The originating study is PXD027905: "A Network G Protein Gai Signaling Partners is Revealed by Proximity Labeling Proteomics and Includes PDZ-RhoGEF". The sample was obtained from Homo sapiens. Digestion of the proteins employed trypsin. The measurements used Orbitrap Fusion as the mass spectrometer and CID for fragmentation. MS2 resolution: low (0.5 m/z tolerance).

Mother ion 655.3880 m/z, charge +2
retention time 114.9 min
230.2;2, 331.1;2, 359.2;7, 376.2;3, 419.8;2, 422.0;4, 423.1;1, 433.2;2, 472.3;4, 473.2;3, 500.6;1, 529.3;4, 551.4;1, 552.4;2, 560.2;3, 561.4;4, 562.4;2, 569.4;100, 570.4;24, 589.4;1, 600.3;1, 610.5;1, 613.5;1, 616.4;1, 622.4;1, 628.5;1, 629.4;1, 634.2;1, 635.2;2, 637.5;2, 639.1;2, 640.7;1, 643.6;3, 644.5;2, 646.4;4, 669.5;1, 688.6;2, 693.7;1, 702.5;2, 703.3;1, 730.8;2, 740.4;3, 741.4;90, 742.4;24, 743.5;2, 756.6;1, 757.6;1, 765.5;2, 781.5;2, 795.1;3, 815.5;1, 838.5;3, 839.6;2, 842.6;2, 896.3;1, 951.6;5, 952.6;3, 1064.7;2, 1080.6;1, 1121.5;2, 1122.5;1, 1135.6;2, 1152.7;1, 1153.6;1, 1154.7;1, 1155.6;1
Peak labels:
y(5) 569.4
y(8) 2+ +GPD 419.8
b(3) +(tmt)-ELG 529.3
b(5) +PD 741.4
a(1) 331.1
precursor-H2O 2+ 646.4
y(5) isotope 570.4
b(5) isotope 742.4
Candidates:
1. (tmt)-ELGPDPLLAR (confidence 0.99)
PTMs: a TMT 6/10/11-plex tag on the N-terminus
Elemental formula: C56[13C]4H101N14[15N]O17
Calculated monoisotopic mass: 1308.7604 Da
Precursor mass error: +0.8 ppm
Matched intensity: 69%
Backbone bonds with an ion: 3 of 9
Source protein: Interleukin-4 receptor subunit alpha (IL4R, P24394)
Position in protein: 512-521
Neutral mass: 1308.761 Da
Stretches of unproven order: E1-L2, P4-D5, P6-R10